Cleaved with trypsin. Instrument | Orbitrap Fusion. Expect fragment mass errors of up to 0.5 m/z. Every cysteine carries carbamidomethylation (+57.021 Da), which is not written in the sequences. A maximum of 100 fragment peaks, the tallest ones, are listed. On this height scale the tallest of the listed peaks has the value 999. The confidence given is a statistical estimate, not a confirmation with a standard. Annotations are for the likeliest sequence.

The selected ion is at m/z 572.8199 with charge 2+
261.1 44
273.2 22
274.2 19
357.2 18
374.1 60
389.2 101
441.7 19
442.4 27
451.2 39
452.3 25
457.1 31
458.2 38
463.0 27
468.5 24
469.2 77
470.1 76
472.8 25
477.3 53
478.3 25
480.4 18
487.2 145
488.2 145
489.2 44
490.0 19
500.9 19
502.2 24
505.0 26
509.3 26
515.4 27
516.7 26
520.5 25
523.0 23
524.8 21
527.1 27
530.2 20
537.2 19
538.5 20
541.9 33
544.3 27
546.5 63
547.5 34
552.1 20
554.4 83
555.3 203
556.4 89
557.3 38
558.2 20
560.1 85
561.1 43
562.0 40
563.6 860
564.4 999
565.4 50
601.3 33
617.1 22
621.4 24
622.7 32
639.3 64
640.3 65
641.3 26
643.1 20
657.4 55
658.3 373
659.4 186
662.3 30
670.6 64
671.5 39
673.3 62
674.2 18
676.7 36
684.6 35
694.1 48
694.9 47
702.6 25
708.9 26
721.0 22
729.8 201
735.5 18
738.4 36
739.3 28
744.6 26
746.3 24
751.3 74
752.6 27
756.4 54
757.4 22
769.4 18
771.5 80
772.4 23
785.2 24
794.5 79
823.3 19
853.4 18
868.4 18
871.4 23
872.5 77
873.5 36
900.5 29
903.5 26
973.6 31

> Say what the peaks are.
389.2 -> y3; 488.2 -> y4; 601.3 -> y5; 658.3 -> y6; 771.5 -> y7; 872.5 -> y8; 973.6 -> y9; 273.2 -> b3; 374.1 -> b4; 487.2 -> b5; 657.4 -> b7; 756.4 -> b8; 871.4 -> b9; 469.2 -> b5-H2O; 639.3 -> b7-H2O; 738.4 -> b8-H2O; 563.6 -> p-H2O 2+; 489.2 -> y4 isotope; 659.4 -> y6 isotope; 757.4 -> b8 isotope; 772.4 -> y7 isotope; 873.5 -> y8 isotope

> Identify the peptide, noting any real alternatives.
1. GNTTLGIVDVR, almost certain, 99%

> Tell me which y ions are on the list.
y3, y4, y5, y6, y7, y8 and y9.